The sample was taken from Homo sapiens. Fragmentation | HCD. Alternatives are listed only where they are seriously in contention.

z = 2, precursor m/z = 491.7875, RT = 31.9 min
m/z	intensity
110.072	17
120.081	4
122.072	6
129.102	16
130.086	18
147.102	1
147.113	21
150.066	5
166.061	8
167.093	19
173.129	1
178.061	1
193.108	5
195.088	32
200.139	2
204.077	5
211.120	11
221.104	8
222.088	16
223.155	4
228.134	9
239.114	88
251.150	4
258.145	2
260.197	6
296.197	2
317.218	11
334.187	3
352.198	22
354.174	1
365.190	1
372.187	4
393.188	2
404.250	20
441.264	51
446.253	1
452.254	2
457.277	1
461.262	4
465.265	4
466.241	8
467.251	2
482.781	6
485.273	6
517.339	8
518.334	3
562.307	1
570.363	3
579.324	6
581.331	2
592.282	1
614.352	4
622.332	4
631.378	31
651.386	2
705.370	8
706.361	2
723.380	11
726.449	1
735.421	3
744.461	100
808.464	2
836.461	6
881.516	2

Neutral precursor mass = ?
That works out to 981.560 Da: (m/z − 1.00728) × 2.

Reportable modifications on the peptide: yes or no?
Negative.

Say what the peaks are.
immonium H 110.072, y1-H2O+ 129.102, y1-NH3+ 130.086, y1+ 147.113, internal-LN-CO 200.139, a2+ 211.120, b2-H2O+ 221.104, internal-HL-CO 223.155, internal-LN 228.134, b2+ 239.114, internal-HL 251.150, internal-ISG 258.145, y2+ 260.197, y3+ 317.218, b3-H2O+ 334.187, b3+ 352.198, internal-NISG 372.187, y4+ 404.250, y8++ 441.264, b4+ 466.241, precursor-H2O++ 482.781, y5+ 517.339, b5+ 579.324, y6-NH3+ 614.352, y6+ 631.378, b7-H2O+ 705.370, b7+ 723.380, y7-H2O+ 726.449, y7+ 744.461, a8+ 808.464, b8+ 836.461, y8+ 881.516

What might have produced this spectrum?
THLNISGLK, probability 99%

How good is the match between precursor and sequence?
Error -0.3 ppm vs. calculated m/z 491.7876.

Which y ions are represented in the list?
y1, y2, y3, y4, y5, y6, y7 and y8.

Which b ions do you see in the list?
b2, b3, b4, b5, b7 and b8.